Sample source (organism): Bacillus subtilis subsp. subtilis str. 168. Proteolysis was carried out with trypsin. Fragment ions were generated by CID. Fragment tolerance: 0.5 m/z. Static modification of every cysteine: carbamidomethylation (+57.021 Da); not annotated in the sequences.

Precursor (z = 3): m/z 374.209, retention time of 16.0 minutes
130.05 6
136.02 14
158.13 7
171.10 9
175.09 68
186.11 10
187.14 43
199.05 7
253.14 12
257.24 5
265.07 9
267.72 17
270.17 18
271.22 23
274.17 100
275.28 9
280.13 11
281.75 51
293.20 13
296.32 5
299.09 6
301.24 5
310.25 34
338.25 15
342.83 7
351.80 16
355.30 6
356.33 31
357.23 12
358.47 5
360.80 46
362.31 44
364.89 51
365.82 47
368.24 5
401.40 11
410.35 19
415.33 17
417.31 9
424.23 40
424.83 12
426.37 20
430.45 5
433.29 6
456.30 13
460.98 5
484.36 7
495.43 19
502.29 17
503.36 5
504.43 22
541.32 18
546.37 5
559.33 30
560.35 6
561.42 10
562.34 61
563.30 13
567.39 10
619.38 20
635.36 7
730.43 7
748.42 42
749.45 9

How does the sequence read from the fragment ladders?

The precursor appears at m/z 374.209 with charge 3+; its neutral mass is 1119.605 Da.

y series (read from the C-terminus; start 19.018, water plus a proton):
y1 175.09: +156.07 = R
y2 274.17: +99.08 = V
y4 502.29: +228.12 = perhaps D + L/I, or E + V, or M + P, or N + N (order unknown)
y5 559.33: +57.04 = G
Subtract the last y ion from the whole peptide (MH+): 561.28 = an unassigned stretch

The b ladder begins at 1.007 (a proton) and is read from the N-terminus:
b2 270.17: +269.16 = perhaps L/I + R (order unknown)
b3 433.29: +163.12 = Y
b4 562.34: +129.05 = E
b5 619.38: +57.04 = G
b6 748.42: +129.04 = E
(MH+ - H2O) less the final b ion: 354.18 = an unassigned stretch

From b 748.42, y 274.17 and the neutral mass: 99.03 = V

Reading, N- to C-terminus: <269.16>YEGEVVR (unresolved stretches are given as masses).

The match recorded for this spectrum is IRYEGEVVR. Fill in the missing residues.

IR weighs 269.185, for the gap of 269.16.
The peptide's calculated mass is 1119.604 Da.

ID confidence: very strong, 99%
Annotated peaks: 175.09 = y1, 274.17 = y2, 187.14 = y3++, 502.29 = y4, 559.33 = y5, 280.13 = y5++, 426.37 = y7++, 504.43 = y8++, 270.17 = b2, 433.29 = b3, 562.34 = b4, 281.75 = b4++, 619.38 = b5, 310.25 = b5++, 748.42 = b6, 424.23 = b7++, 158.13 = y1-NH3, 257.24 = y2-NH3, 355.30 = y3-H2O, 541.32 = y5-H2O, 495.43 = y8-H2O++, 253.14 = b2-NH3, 301.24 = b5-H2O++, 730.43 = b6-H2O, 415.33 = b7-H2O++ or b3-H2O, 136.02 = immonium Y, 503.36 = y4 iso1, 560.35 = y5 iso1, 563.30 = b4 iso1, 749.45 = b6 iso1